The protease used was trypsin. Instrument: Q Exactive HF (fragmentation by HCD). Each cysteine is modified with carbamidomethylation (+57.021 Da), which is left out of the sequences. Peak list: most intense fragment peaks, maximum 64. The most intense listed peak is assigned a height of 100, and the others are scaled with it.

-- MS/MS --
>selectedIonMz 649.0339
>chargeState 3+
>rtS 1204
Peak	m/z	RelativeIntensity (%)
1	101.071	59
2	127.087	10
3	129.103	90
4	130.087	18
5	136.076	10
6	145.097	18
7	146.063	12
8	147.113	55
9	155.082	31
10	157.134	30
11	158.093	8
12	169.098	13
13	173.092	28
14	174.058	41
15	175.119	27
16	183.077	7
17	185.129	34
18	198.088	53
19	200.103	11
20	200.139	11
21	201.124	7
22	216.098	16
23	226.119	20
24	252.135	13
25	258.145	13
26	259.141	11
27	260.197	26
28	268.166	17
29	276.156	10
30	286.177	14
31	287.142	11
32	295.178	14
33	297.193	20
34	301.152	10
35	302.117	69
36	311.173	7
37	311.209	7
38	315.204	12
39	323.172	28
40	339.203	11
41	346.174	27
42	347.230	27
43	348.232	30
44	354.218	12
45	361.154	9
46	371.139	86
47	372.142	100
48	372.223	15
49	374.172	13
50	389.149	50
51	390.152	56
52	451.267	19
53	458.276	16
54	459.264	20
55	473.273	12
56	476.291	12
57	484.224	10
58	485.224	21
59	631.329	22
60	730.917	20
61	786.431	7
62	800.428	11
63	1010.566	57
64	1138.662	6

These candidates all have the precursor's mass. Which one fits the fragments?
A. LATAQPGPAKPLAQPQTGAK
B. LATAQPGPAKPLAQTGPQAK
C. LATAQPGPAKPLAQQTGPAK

Choose C, LATAQPGPAKPLAQQTGPAK.

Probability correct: 99%
Assignments:
101.071 Imm-Q
129.103 y1-H2O
130.087 y1-NH3
147.113 y1
157.134 a2
185.129 b2
200.139 y2-H2O
201.124 y2-NH3
226.119 internal-GPA
252.135 internal-PGP
268.166 b3-H2O
286.177 b3
297.193 y3-H2O
301.152 internal-TAQ
315.204 y3
323.172 internal-PGPA
339.203 b4-H2O
372.223 y4
451.267 internal-PGPAK
459.264 b10-H2O²⁺
473.273 y5
730.917 y15²⁺
786.431 y16-NH3²⁺
800.428 y8
1010.566 y10
1138.662 y11